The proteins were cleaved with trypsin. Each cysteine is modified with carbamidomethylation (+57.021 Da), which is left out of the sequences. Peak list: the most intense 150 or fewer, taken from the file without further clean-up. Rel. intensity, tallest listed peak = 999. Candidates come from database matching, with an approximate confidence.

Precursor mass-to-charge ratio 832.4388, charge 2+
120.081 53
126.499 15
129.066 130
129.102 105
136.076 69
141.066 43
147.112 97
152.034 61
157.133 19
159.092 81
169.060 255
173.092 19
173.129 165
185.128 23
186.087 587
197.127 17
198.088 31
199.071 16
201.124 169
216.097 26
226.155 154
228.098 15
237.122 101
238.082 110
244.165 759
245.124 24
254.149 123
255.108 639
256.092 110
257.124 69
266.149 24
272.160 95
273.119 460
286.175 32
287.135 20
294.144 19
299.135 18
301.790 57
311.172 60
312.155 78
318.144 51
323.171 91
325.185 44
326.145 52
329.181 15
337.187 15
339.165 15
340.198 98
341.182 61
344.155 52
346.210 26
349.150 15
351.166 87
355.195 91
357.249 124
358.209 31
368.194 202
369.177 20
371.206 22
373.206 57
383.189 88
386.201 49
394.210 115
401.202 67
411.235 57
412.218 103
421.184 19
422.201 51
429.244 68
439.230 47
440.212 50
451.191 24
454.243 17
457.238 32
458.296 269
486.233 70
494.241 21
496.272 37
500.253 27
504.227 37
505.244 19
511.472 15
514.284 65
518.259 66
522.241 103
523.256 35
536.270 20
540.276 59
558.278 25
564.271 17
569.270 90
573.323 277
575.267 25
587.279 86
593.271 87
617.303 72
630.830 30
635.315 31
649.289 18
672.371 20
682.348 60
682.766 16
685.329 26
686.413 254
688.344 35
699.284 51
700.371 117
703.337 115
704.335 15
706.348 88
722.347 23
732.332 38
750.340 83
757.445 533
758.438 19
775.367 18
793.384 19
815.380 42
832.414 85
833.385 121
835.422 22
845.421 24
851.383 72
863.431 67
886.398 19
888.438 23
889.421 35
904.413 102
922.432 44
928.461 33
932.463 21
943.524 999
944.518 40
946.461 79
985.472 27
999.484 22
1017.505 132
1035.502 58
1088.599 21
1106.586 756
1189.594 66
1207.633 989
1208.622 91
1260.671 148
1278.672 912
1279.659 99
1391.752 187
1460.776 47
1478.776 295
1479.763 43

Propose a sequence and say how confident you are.
GQSLATYWALDTLPK
Confidence in the match: 0.99
Alternative assignments: none in contention

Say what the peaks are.
  129.102 y1-H2O
  136.076 imm. Y
  147.112 y1
  157.133 int LA-CO
  159.092 imm. W
  169.060 b2-NH3
  173.092 int AT
  173.129 int SL-CO
  185.128 int LA
  186.087 b2
  198.088 int QS-H2O
  201.124 int SL
  216.097 int QS
  226.155 y2-H2O
  244.165 y2
  245.124 a3
  254.149 int SLA-H2O
  255.108 b3-H2O
  256.092 b3-NH3
  272.160 int SLA
  273.119 b3
  286.175 int LAT
  311.172 int QSL-H2O
  329.181 int QSL
  357.249 y3
  358.209 a4
  368.194 b4-H2O
  369.177 b4-NH3
  371.206 int WAL
  373.206 int SLAT
  386.201 b4
  401.202 int ALDT
  421.184 int YWA
  429.244 a5
  439.230 b5-H2O
  440.212 b5-NH3
  457.238 b5
  458.296 y4
  486.233 int WALD
  540.276 b6-H2O
  573.323 y5
  630.830 y11-H2O++
  686.413 y6
  703.337 b7-H2O
  704.335 b7-H2O 13C
  757.445 y7
  889.421 b8-H2O
  943.524 y8
  1106.586 y9
  1207.633 y10
  1278.672 y11
  1391.752 y12
  1460.776 y13-H2O
  1478.776 y13

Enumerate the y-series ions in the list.
y1, y2, y3, y4, y5, y6, y7, y8, y9, y10, y11, y12 and y13.

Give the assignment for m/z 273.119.
The ion at m/z 273.119 is b3, corresponding to the first 3 residues (GQS), charge 1+.

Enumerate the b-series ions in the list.
b2, b3, b4 and b5.

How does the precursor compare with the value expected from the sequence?
Expected m/z 832.4381; deviation +0.8 ppm.